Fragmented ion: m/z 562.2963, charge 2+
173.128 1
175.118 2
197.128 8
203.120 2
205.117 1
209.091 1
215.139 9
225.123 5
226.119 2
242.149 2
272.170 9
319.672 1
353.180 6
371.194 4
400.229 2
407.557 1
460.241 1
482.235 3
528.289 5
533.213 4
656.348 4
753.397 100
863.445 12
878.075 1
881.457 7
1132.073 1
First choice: ELQPQQQPR
ID confidence: 0.99
Calculated mass: 1122.5782 Da | Mass error: -0.1 ppm | Explained intensity: 82% | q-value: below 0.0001 | Protein match: Afadin (AFDN, P55196) | Location: 1480-1488 | Protein's organism: Homo sapiens | Residues whose order the peaks leave open: E1-L2
Interpreted peaks:
175.118,y1
215.139,a2
225.123,b2-H2O
226.119,int(QP)
242.149,int(LQ)
272.170,y2
353.180,b3-H2O
371.194,b3
400.229,y3
482.235,int(QPQQ)
528.289,y4
656.348,y5
753.397,y6
881.457,y7

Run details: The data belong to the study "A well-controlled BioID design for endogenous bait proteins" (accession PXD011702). The sample derives from Homo sapiens. Sample details: strain: HCT116; material: cells; treatment: doxorubicin and biotin; dose: doxorubicin 1 µM; biotin 50 µM; time: 24 h; medium: McCoy's 5A with dialyzed FBS; extract: streptavidin enrichment of biotinylated proteins. Protein digestion was performed with trypsin. The instrument used was Q Exactive. Processing: isotope clusters collapsed and converted to charge 1; other peaks left as measured.